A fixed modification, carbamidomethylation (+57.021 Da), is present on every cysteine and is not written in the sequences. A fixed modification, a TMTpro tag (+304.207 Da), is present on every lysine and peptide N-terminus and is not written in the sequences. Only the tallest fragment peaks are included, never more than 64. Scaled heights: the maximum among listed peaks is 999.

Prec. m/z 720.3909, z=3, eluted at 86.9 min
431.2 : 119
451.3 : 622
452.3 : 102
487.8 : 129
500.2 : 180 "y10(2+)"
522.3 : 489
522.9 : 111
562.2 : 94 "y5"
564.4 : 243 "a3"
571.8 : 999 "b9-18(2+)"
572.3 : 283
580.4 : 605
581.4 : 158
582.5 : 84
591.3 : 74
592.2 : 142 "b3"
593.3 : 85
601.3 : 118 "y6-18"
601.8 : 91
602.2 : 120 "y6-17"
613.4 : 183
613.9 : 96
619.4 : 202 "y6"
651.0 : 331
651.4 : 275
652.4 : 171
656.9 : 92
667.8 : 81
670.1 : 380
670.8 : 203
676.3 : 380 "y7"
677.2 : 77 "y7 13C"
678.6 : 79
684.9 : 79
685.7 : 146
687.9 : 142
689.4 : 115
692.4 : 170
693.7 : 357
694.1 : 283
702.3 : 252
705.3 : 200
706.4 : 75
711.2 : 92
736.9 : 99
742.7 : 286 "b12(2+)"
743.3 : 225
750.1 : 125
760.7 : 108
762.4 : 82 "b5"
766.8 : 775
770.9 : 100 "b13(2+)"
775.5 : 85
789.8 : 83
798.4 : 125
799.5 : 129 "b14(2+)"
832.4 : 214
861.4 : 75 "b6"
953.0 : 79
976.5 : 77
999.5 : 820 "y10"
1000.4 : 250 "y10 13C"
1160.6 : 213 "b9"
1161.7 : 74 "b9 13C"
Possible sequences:
1. DGDVAVLSVPLIGGSDQGR [very high]
Calculated mass: 2158.1555 Da
Error: -2.1 ppm
Share of listed intensity explained: 34%
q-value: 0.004
Species: Streptomyces formicae
Observed mass: 2158.151 Da

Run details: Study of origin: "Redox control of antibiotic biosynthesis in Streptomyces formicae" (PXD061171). Taxonomy: Streptomyces formicae. Sample details: material: whole-cell biomass; medium: SFM agar; time: 5 days growth. The protein sample was treated with trypsin for digestion. Instrument and fragmentation method: Orbitrap Eclipse, CID. Fragments were measured at unit resolution, so match them within 0.5 m/z.